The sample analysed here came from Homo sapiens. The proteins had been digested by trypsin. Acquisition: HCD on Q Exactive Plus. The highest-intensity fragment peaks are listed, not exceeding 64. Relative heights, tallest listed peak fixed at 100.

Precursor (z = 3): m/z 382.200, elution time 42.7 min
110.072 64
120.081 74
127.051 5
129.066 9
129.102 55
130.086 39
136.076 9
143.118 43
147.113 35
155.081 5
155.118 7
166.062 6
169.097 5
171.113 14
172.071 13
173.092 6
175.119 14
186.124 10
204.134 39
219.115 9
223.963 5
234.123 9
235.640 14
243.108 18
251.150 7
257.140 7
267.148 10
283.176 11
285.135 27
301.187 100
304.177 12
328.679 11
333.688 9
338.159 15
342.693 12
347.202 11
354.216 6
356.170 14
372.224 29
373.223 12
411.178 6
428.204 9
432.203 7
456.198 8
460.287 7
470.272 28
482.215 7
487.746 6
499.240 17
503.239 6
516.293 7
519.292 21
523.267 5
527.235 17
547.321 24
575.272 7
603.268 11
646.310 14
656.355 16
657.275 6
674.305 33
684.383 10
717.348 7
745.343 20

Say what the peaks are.
| m/z | ion |
|---|---|
| 301.187 | y3 |
| 120.081 | immonium F |
| 110.072 | immonium H |
| 129.102 | y1-H2O |
| 143.118 | a2 |
| 130.086 | y1-NH3 |
| 204.134 | y2 |
| 147.113 | y1 |
| 372.224 | y4 |
| 285.135 | internal FH |
| 519.292 | y5 |
| 243.108 | internal AGN |
| 656.355 | y6 |
| 171.113 | b2 |
| 356.170 | internal HFA |
| 172.071 | internal GN |
| 328.679 | y6²⁺ |
| 283.176 | y3-H2O |
| 186.124 | y2-H2O |
| 129.066 | internal AG |
| 456.198 | internal GNFH |
| 257.140 | internal FH-CO |
| 432.203 | internal FHF |
| 503.239 | internal FHFA |
| 487.746 | y9²⁺ |
| 354.216 | y4-H2O |
| 155.081 | internal PG |
| 523.267 | y10²⁺ |
| 169.097 | internal AP |

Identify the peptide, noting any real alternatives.
VAGNFHFAPGK
Match confidence: near certain
Other candidates: -

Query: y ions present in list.
y1, y2, y3, y4, y5, y6, y9 and y10.